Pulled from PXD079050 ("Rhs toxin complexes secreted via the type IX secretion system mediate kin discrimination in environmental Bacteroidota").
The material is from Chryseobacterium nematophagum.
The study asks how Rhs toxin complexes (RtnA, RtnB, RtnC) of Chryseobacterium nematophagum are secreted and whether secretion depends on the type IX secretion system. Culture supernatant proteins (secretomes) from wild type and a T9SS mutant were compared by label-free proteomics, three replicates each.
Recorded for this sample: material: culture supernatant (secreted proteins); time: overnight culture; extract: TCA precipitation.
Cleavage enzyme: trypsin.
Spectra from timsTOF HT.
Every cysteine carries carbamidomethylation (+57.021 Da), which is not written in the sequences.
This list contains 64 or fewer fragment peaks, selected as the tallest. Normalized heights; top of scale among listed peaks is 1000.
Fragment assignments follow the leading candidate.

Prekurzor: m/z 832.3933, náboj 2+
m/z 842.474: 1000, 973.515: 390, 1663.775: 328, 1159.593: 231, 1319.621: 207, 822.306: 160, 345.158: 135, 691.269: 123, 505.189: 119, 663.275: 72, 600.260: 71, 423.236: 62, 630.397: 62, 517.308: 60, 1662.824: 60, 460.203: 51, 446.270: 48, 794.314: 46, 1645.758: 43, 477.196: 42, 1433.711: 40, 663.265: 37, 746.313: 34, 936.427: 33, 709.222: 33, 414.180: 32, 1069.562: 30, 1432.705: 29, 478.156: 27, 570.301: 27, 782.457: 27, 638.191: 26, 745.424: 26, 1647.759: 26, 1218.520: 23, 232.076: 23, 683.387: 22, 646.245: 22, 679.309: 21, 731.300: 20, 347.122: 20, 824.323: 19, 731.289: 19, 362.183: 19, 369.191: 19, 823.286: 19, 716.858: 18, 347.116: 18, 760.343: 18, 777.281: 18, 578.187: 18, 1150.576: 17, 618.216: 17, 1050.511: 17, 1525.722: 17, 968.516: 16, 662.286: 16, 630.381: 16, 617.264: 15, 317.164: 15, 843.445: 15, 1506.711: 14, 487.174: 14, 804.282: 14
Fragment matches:
- y4+, 446.27
- y5+, 517.31
- y6+, 630.40
- y7+, 745.42
- y8+, 842.47
- y9+, 973.52
- y10+, 1159.59
- y11+, 1319.62
- y12+, 1432.71
- y12++, 716.86
- b2+, 232.08
- b3+, 345.16
- b4+, 505.19
- b5+, 691.27
- b6+, 822.31
- b10+, 1218.52
- b4-H2O+, 487.17
- a3+, 317.16
- a4+, 477.20
- a5+, 663.28
- a6+, 794.31
- precursor+, 1663.78
- int. CW, 347.12
- int. LCW, 460.20
- int. CWM, 478.16
- y12+ isotope, 1433.71
Potential peptides:
* CALCWMPDIASLAR 0.99
PTMs: only the fixed ones; Monoisotopic mass: 1662.7680 Da; Error: +2.4 ppm; Matched intensity: 77%; Taxon: Chryseobacterium nematophagum; Measured neutral mass: 1662.772 Da; Residues whose order the peaks leave open: C1-A2, S11-R14